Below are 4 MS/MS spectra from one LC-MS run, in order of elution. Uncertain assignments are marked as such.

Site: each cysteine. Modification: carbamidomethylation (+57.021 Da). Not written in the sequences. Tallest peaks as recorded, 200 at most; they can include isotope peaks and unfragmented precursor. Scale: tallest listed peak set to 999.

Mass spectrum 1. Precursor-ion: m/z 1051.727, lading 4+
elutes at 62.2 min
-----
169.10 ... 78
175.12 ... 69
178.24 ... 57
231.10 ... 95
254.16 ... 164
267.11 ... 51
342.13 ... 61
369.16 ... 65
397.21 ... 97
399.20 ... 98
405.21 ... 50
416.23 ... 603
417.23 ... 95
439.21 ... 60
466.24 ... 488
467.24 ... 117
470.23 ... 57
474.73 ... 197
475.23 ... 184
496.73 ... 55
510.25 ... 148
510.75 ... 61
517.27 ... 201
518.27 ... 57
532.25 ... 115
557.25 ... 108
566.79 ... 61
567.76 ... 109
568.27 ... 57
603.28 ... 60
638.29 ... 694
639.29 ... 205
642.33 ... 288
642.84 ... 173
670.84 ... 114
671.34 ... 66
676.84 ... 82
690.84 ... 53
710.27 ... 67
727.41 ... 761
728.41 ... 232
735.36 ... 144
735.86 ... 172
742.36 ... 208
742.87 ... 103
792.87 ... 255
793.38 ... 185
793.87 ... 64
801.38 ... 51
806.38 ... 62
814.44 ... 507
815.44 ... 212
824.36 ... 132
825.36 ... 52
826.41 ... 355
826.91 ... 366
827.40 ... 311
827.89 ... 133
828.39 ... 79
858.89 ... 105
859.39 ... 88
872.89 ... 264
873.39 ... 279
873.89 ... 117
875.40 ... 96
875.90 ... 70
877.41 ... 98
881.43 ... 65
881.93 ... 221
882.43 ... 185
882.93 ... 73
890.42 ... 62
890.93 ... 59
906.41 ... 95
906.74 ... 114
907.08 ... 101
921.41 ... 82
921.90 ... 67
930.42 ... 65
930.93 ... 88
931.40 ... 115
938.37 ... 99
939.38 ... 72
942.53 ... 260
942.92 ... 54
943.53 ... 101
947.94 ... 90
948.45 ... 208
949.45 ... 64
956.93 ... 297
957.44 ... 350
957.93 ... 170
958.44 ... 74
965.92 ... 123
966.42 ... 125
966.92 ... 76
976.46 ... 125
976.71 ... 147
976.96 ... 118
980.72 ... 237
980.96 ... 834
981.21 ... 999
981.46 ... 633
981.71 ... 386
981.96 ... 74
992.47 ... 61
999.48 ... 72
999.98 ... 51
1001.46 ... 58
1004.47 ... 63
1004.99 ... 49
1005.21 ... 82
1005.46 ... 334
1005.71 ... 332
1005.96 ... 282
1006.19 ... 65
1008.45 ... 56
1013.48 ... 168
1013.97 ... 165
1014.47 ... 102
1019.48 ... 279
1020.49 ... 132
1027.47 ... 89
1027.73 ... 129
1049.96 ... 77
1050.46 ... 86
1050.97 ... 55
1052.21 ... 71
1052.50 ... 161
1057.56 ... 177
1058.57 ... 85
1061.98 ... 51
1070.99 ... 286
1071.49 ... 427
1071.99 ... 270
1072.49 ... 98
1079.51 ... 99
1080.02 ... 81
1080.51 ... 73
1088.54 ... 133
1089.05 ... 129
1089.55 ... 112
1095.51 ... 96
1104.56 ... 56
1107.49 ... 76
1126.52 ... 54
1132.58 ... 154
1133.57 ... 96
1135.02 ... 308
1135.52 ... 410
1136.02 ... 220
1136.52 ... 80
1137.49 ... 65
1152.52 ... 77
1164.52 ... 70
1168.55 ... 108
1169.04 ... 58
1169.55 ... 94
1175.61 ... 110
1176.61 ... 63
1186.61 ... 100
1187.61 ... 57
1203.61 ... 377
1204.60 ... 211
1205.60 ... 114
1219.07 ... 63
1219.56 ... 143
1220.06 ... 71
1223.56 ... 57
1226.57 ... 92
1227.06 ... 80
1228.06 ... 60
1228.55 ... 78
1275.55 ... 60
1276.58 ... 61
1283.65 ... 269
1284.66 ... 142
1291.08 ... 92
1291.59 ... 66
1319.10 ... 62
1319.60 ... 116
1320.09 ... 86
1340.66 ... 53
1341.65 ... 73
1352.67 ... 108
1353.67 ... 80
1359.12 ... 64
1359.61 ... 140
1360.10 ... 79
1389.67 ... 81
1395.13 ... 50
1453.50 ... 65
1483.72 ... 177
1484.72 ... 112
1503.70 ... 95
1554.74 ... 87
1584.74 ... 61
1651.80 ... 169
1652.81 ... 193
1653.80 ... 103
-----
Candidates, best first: {"ADPRPN[+0.9840]GDPAAAALAHEDCPAIDQPAMS[+79.9663]PEDKSPITPGSR": "90%"}
Calculated mass: 4202.8675 Da
Stretches of unproven order: A1-D2, P3-D8, L14-A15, H16-C19, P20-A21, I22-Q24, A26-S28, P34-I35, P37-S39
Marked peaks:
ion	m/z
int(PA)	169.10
y1	175.12
int(PR)	254.16
int(HE)	267.11
int(PED)	342.13
int(PAID)	397.21
y4-NH3	399.20
y4	416.23
y4 isotope	417.23
int(DPRP)	466.24
int(DPRP) isotope	467.24
int(PEDK)	470.23
b10^2	496.73
y5	517.27
y5 isotope	518.27
b11^2	532.25
b12^2	567.76
b12^2 isotope	568.27
b13^2	603.28
int(PRPN[+0.9840]GD)	638.29
int(PRPN[+0.9840]GD) isotope	639.29
y12^2	642.33
y12^2 isotope	642.84
y13-H3PO4^2	676.84
y7	727.41
y7 isotope	728.41
y14-H3PO4^2	742.36
y14-H3PO4^2 isotope	742.87
y8	814.44
y8 isotope	815.44
b8	824.36
b8 isotope	825.36
y16-H3PO4^2	826.41
y16-H3PO4^2 isotope	826.91
y16^2	875.40
y16^2 isotope	875.90
b9	921.41
y17-H2O^2	930.42
y9	942.53
b19^2	965.92
b19^2 isotope	966.42
b19^2 2nd isotope	966.92
y38^4	1005.21
y38^4 isotope	1005.46
y38^4 2nd isotope	1005.71
y38^4 3rd isotope	1005.96
b21^2	1049.96
b21^2 isotope	1050.46
b21^2 2nd isotope	1050.97
y10	1057.56
y10 isotope	1058.57
y30^3	1071.49
y21-H3PO4^2	1088.54
y21-H3PO4^2 isotope	1089.05
y21-H3PO4^2 2nd isotope	1089.55
y22-H3PO4^2	1168.55
y22-H3PO4^2 isotope	1169.04
y22-H3PO4^2 2nd isotope	1169.55
y11	1186.61
y11 isotope	1187.61
b25^2	1276.58
y12	1283.65
y12 isotope	1284.66
y13-H3PO4	1352.67
y13-H3PO4 isotope	1353.67
y25-H3PO4^2	1359.12
y25-H3PO4^2 isotope	1359.61
b15	1389.67
y14-H3PO4	1483.72
y14-H3PO4 isotope	1484.72
y15-H3PO4	1554.74
y16-H3PO4	1651.80
y16-H3PO4 isotope	1652.81
y16-H3PO4 2nd isotope	1653.80

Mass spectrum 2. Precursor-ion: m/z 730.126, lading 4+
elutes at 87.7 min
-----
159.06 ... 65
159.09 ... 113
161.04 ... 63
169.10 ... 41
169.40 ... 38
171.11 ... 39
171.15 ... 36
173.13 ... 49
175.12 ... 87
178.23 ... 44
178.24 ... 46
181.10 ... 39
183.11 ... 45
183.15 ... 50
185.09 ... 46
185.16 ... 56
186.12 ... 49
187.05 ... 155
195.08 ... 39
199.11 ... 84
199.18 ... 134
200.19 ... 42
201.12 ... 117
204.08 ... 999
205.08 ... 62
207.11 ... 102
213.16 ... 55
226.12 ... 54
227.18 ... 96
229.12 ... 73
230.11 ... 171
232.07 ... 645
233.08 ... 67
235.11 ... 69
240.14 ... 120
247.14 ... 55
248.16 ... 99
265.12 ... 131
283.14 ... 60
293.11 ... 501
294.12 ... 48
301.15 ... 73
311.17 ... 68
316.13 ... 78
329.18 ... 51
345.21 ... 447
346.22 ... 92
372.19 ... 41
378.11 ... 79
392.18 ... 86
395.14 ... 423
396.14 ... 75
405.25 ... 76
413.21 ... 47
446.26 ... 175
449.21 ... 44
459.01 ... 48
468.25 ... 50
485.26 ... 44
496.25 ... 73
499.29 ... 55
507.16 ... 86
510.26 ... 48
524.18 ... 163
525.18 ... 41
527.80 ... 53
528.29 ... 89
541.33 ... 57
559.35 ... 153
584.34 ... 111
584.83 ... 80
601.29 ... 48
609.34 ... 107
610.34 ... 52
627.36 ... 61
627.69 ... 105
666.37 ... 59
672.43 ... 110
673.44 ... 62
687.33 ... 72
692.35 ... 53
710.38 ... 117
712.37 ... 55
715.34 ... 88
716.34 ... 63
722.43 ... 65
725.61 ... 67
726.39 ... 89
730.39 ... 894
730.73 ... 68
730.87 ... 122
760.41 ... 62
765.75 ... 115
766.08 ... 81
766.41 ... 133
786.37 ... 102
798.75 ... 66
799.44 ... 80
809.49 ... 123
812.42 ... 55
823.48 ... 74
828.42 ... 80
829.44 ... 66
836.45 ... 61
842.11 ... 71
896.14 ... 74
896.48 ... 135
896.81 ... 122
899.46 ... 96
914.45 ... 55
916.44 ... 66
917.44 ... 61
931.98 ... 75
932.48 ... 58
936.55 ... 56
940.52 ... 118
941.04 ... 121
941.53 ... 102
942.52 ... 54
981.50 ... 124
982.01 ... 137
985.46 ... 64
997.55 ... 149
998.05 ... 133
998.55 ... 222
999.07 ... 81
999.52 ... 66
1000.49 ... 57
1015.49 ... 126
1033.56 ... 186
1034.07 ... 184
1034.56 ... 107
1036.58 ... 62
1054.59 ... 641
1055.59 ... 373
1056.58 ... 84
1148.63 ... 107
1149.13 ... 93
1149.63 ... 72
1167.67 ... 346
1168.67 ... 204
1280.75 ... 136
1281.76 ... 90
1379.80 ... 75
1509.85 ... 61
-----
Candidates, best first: {"CAYEVTQAN[+0.9840]GKWEVLIGSTHILTPTK": "60%", "CAYEVTQANGKWEVLIGSTHILTPTK picked at isotope +1": "10%"}
Deamidation and a 13C precursor both add about 1 Da.
Marked peaks under the best match:
ion	m/z
W immonium	159.09
int(IG)	171.11
int(VT-CO)	173.13
int(TP-H2O)	181.10
int(VT-H2O)	183.11
int(VL-CO)	185.16
int(GK)	186.12
int(TP)	199.11
int(LI-CO)	199.18
int(LI-CO) isotope	200.19
int(VT)	201.12
a2	204.08
a2 isotope	205.08
int(AY-CO)	207.11
int(VL)	213.16
int(LI)	227.18
int(EV)	229.12
int(TQ)	230.11
b2	232.07
b2 isotope	233.08
int(AY)	235.11
y2	248.16
int(YE-CO)	265.12
int(TQA-H2O)	283.14
int(YE)	293.11
int(YE) isotope	294.12
int(TQA)	301.15
int(VTQ-H2O)	311.17
int(WE)	316.13
int(VTQ)	329.18
y3	345.21
y3 isotope	346.22
int(YEV)	392.18
b3	395.14
b3 isotope	396.14
y7^2	405.25
y4	446.26
y9^2	499.29
b4	524.18
b4 isotope	525.18
y10^2	527.80
y5-H2O	541.33
y5	559.35
y11^2	584.34
y17^3	627.36
y17^3 isotope	627.69
y6	672.43
y6 isotope	673.44
precursor-H2O^4	725.61
y21^3	765.75
y21^3 isotope	766.08
y21^3 2nd isotope	766.41
y7	809.49
y24^3	896.14
y24^3 isotope	896.48
y24^3 2nd isotope	896.81
y17^2	940.52
y19^2	1033.56
y19^2 isotope	1034.07
y19^2 2nd isotope	1034.56
y10-H2O	1036.58
y10	1054.59
y10 isotope	1055.59
y10 2nd isotope	1056.58
y11	1167.67
y11 isotope	1168.67
y12	1280.75
y12 isotope	1281.76

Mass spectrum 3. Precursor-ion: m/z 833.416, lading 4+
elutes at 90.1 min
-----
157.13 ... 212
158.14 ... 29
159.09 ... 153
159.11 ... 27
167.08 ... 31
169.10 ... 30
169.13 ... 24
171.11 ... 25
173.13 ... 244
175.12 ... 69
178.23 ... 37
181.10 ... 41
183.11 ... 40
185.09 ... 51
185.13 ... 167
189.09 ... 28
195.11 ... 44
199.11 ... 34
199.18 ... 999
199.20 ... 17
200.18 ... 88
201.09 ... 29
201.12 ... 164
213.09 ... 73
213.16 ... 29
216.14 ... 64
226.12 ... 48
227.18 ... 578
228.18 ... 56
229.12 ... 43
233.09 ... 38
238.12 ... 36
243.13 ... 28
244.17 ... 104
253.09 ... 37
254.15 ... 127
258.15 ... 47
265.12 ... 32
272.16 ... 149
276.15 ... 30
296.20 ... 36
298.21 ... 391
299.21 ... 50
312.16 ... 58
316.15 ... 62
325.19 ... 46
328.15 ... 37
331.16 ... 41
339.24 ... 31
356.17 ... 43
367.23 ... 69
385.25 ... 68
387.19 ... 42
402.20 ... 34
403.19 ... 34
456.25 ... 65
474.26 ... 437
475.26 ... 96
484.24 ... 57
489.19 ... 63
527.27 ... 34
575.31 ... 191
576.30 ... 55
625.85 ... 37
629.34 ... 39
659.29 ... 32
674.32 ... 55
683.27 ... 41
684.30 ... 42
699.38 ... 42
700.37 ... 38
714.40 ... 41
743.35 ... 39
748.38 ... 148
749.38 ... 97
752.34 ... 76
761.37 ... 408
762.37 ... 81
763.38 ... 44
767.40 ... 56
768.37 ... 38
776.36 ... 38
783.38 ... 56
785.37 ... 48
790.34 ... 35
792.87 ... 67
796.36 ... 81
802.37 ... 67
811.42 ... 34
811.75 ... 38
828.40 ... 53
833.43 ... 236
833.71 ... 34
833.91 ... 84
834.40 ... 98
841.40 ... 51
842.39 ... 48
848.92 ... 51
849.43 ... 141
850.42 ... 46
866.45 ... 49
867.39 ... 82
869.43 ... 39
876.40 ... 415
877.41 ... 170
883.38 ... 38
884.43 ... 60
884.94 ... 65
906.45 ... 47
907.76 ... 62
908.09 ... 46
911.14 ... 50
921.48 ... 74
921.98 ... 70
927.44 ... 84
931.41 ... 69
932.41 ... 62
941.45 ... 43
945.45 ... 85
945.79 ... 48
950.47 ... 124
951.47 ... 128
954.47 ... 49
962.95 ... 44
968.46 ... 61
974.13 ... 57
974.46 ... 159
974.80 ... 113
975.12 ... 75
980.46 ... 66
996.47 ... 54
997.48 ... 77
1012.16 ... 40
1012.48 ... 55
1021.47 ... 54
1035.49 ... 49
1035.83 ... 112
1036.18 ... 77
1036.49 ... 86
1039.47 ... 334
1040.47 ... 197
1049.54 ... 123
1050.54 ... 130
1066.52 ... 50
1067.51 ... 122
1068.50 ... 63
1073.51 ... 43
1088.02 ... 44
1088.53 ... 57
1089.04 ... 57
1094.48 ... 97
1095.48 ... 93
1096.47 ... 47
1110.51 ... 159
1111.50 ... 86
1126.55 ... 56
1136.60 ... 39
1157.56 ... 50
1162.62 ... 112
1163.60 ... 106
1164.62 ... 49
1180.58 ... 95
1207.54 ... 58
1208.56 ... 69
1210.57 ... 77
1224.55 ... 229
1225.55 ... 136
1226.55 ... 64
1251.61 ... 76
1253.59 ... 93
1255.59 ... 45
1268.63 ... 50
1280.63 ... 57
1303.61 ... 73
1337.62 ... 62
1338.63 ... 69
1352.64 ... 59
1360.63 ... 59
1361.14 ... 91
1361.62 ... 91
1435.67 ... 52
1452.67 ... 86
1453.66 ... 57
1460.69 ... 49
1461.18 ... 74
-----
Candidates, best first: {"LIALSIDSVEDHLAWSKDINAYN[+0.9840]GETPTEK": "90%"}
Calculated mass: 3329.6303 Da
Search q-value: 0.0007
Stretches of unproven order: S5-I6, D7-D11, H12-L13, W15-K17, G24-E25, P27-T28, E29-K30
Marked peaks:
ion	m/z
int(IA-CO)	157.13
int(IA-CO) isotope	158.14
W immonium	159.09
int(LS-CO)	173.13
int(LS-H2O)	183.11
int(IA)	185.13
a2	199.18
a2 isotope	200.18
int(LS)	201.12
int(SK)	216.14
b2	227.18
b2 isotope	228.18
y4-NH3^2	229.12
int(DH)	253.09
int(ALS-H2O)	254.15
y2-H2O	258.15
int(ALS)	272.16
y2	276.15
b3	298.21
b3 isotope	299.21
int(SID)	316.15
int(ETP)	328.15
int(SKD)	331.16
int(IALS)	385.25
y4-H2O	456.25
y4	474.26
y4 isotope	475.26
y5	575.31
y7	761.37
y7 isotope	762.37
y7 2nd isotope	763.38
y8	876.40
y8 isotope	877.41
y16^2	927.44
y17^2	962.95
y26^3	974.13
y26^3 isotope	974.46
y26^3 2nd isotope	974.80
y26^3 3rd isotope	975.12
y9-H2O	1021.47
y28^3	1035.49
y28^3 isotope	1035.83
y28^3 2nd isotope	1036.18
y9	1039.47
y9 isotope	1040.47
y19^2	1088.02
y19^2 isotope	1088.53
y10	1110.51
y11-NH3	1207.54
y11	1224.55
y11 isotope	1225.55
y11 2nd isotope	1226.55
y12	1337.62
y12 isotope	1338.63
y24^2	1360.63
y24^2 isotope	1361.14
y13	1452.67
y26^2	1460.69
y26^2 isotope	1461.18

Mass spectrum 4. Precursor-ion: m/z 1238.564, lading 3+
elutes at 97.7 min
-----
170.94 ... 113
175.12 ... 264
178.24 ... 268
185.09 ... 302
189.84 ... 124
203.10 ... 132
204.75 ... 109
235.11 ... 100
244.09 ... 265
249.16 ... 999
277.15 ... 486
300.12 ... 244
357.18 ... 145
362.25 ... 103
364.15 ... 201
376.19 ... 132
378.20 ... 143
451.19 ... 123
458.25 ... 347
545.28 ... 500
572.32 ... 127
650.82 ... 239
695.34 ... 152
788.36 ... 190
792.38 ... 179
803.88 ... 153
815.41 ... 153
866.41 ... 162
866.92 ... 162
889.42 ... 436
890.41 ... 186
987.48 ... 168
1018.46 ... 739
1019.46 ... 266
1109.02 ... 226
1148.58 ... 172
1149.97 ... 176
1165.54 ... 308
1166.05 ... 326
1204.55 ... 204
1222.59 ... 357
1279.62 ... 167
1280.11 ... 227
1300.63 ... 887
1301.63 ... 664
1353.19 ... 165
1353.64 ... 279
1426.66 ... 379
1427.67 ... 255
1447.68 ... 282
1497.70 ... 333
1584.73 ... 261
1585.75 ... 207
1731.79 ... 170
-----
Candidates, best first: {"LYTTDQSTFDILQDLEFSAGS[+79.9663]PGKETNESPWR picked at isotope +1": "99%"}
Calculated mass: 3711.6618 Da
Stretches of unproven order: L1-Y2, T4-S21, P22-K24, N27-E28, P30-W31
Marked peaks:
ion	m/z
y1	175.12
int(SP)	185.09
int(TT)	203.10
int(FS)	235.11
int(DQ)	244.09
a2	249.16
b2	277.15
int(LQD)	357.18
int(TFD)	364.15
int(FDI)	376.19
b3	378.20
int(STFD)	451.19
y3	458.25
y4	545.28
y11^2	650.82
y6	788.36
y16-H3PO4^2	866.41
y16-H3PO4^2 isotope	866.92
y7	889.42
y7 isotope	890.41
y8	1018.46
y8 isotope	1019.46
y20-H3PO4^2	1109.02
y23-H3PO4^2	1279.62
y23-H3PO4^2 isotope	1280.11
y11	1300.63
y11 isotope	1301.63
y13-H3PO4	1426.66
y13-H3PO4 isotope	1427.67
y14-H3PO4	1497.70
y15-H3PO4	1584.73
y15-H3PO4 isotope	1585.75
y16-H3PO4	1731.79

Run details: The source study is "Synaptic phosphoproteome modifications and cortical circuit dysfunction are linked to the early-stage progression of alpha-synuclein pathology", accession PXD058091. Sample species: Mus musculus. The digest was prepared with trypsin. Instrument: Orbitrap Fusion Lumos; fragmentation: HCD.